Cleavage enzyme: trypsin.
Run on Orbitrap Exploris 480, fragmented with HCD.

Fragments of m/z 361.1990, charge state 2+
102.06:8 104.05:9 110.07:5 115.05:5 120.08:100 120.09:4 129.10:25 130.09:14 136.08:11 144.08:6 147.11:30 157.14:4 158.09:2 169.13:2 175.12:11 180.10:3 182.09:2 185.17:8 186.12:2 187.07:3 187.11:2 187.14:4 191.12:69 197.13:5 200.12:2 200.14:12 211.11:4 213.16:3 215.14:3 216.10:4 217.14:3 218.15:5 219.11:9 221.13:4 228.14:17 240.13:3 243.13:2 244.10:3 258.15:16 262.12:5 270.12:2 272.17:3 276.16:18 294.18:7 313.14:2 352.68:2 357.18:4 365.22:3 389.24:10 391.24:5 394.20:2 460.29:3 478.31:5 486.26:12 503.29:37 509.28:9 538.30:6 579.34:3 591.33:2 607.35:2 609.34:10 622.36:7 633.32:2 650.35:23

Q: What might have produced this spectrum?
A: GGELFAK
P(correct): 98%

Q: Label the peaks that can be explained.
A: imm(F) = 120.08, y1 = 147.11, y1-H2O = 129.10, y1-NH3 = 130.09, y2-H2O = 200.14, imm(E) = 102.06, y2 = 218.15, b2 = 115.05, y4 = 478.31, a3 = 216.10, b4 = 357.18, b3 = 244.10, y3 = 365.22, y4-H2O = 460.29, precursor-NH3++ = 352.68, y5 = 607.35

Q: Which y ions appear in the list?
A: y1, y2, y3, y4 and y5.

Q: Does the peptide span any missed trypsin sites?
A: None.

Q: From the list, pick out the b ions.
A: b2, b3 and b4.